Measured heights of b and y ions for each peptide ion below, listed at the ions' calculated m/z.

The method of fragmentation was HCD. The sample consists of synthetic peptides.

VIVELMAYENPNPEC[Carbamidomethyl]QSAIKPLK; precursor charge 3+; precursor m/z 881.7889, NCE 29
147.113 10 y1
213.160 100 b2
260.197 3 y2
312.228 24 b3
357.250 66 y3
441.271 42 b4
485.345 32 y4
554.355 18 b5
598.429 5 y5
635.845 26 y11 2+
669.466 6 y6
685.395 7 b6
692.866 3 y12 2+
741.393 46 y13 2+
756.498 9 y7
798.414 26 y14 2+
862.935 11 y15 2+
884.556 2 y8
944.467 21 y16 2+
979.986 26 y17 2+
1044.587 8 y9
1045.506 23 y18 2+
1102.048 10 y19 2+
1166.569 9 y20 2+
1173.630 3 y10
1216.103 11 y21 2+
1270.682 44 y11
1384.725 7 y12
1481.778 32 y13
1595.821 8 y14

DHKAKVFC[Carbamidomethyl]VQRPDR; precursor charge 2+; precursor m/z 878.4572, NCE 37
175.119 92 y1
253.093 100 b2
381.188 17 b3
452.225 38 b4
688.367 20 y11 2+
791.401 14 b13 2+
820.944 69 y13 2+

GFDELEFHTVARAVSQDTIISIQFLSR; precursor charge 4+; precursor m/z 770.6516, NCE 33
175.119 12 y1
205.097 10 b2
262.151 19 y2
320.124 8 b3
325.685 3 y5 2+
375.235 14 y3
382.227 4 y6 2+
449.167 5 b4
482.285 6 y8 2+
522.303 42 y4
562.251 3 b5
650.362 67 y5
668.653 6 b18 3+
737.360 5 b13 2+
763.446 31 y6
786.894 9 b14 2+
830.410 4 b15 2+
850.478 100 y7
894.439 10 b16 2+
951.953 38 b17 2+
963.562 59 y8
975.421 4 b8
1002.477 70 b18 2+
1059.019 26 b19 2+
1076.646 3 y9
1115.561 6 b20 2+

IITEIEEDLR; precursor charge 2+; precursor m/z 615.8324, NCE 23
175.119 4 y1
227.175 90 b2
288.203 17 y2
328.223 15 b3
387.703 2 y6 2+
403.230 4 y3
452.225 1 y7 2+
457.266 19 b4
502.748 36 y8 2+
532.273 9 y4
559.290 7 y9 2+
570.350 8 b5
661.315 28 y5
699.392 2 b6
774.399 23 y6
828.435 1 b7
903.442 14 y7
943.462 3 b8
1004.490 100 y8
1056.546 1 b9
1117.573 5 y9

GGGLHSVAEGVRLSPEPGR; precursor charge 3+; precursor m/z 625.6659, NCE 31
175.119 16 y1
329.193 51 y3
422.215 6 b5
509.247 29 b6
534.301 39 y10 2+
555.289 15 y5
560.797 9 b12 2+
598.823 15 y11 2+
608.315 32 b7
634.341 100 y12 2+
642.321 7 y6
660.855 10 b14 2+
679.352 6 b8
683.875 87 y13 2+
727.392 31 y14 2+
755.405 9 y7
773.902 50 b16 2+
795.921 17 y15 2+
808.395 9 b9

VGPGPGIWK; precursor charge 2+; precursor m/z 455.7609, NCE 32
147.113 10 y1
157.097 12 b2
254.150 1 b3
300.679 13 y5 2+
311.171 2 b4
329.190 3 y6 2+
333.192 21 y2
377.716 100 y7 2+
406.227 12 y8 2+
446.276 2 y3
503.298 6 y4
578.330 1 b7
600.350 38 y5
657.372 60 y6
754.425 23 y7
764.409 1 b8
811.446 42 y8

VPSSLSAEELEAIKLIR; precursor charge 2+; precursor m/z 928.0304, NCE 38
175.119 41 y1
197.128 16 b2
284.160 13 b3
288.203 9 y2
371.193 17 b4
401.287 11 y3
529.382 25 y4
642.466 17 y5
713.503 47 y6
842.546 30 y7
955.630 34 y8
1084.672 44 y9
1213.715 48 y10
1284.752 62 y11
1371.784 100 y12
1484.868 15 y13
1571.900 13 y14
1658.932 24 y15
1755.985 8 y16

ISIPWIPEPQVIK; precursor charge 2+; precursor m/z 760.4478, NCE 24
147.113 1 y1
201.123 2 b2
260.197 1 y2
314.207 1 b3
359.265 1 y3
405.740 1 y7 2+
411.260 1 b4
462.282 1 y8 2+
555.321 1 y9 2+
584.377 4 y5
597.340 4 b5
603.848 100 y10 2+
660.390 13 y11 2+
710.424 3 b6
713.419 1 y6
810.472 67 y7
923.556 11 y8
936.519 1 b8
1109.635 5 y9
1206.688 25 y10
1260.699 1 b11
1319.772 1 y11

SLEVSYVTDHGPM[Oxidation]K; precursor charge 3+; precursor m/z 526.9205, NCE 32
147.113 6 y1
201.123 100 b2
293.144 2 y5 2+
294.148 2 y2
330.166 18 b3
350.658 2 y6 2+
391.201 8 y3
401.182 9 y7 2+
429.234 1 b4
448.222 18 y4
450.716 18 y8 2+
516.266 1 b5
532.247 19 y9 2+
575.763 54 y10 2+
585.281 19 y5
625.298 25 y11 2+
679.330 1 b6
689.819 24 y12 2+
700.308 9 y6
746.361 1 y13 2+
801.356 42 y7
900.424 26 y8
1063.488 9 y9
1150.520 19 y10

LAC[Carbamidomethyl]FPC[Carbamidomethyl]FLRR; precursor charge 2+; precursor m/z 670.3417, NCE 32
175.119 81 y1
185.128 28 b2
331.220 4 y2
345.159 100 b3
424.732 50 y6 2+
444.304 4 y3
492.228 5 b4
498.266 25 y7 2+
578.281 64 y8 2+
591.373 6 y4
613.800 40 y9 2+
751.403 5 y5
848.456 43 y6
995.524 10 y7
1155.555 4 y8
1165.565 32 b9